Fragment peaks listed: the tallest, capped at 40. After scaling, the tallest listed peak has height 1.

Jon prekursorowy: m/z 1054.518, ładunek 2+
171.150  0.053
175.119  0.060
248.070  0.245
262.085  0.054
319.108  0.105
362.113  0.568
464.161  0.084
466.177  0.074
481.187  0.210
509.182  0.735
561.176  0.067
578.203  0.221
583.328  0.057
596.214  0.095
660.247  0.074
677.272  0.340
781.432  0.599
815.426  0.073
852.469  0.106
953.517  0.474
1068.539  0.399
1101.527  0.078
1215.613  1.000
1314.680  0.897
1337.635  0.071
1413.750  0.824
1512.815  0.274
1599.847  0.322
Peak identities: 175.119 y1, 583.328 y5, 781.432 y7, 852.469 y8, 953.517 y9, 1068.539 y10, 1215.613 y11, 1314.680 y12, 1413.750 y13, 1512.815 y14, 1599.847 y15, 248.070 b2, 362.113 b3, 509.182 b4, 596.214 b5, 578.203 b5-H2O, 677.272 b6-H2O, 481.187 a4, 262.085 M(ox)N internal
First choice: (carb)-GM(ox)NFSVVVFDTAPTGHTLR
How sure: 0.90
Modified residues: carbamylation on the N-terminus and oxidation on M2 | Theoretical neutral mass: 2107.0157 Da | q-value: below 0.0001 | From protein: ATPase GET3 (Get3, O54984) | Position in protein: 157-175 | Species: Mus musculus | Precursor neutral mass: 2107.021 Da | Order taken from the database: G1-M2, P13-T14, G15-L18

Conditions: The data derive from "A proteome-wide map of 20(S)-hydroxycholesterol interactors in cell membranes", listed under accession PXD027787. This sample is of Mus musculus origin. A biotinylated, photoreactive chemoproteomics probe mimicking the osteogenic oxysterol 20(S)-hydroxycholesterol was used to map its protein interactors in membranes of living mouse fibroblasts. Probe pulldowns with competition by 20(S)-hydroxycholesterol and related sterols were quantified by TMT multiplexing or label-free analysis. The sample: strain: NIH3T3; material: cell lysate; extract: biotinylated 20(S)-hydroxycholesterol probe pulldown. The protease used was trypsin. Fragmentation method: HCD.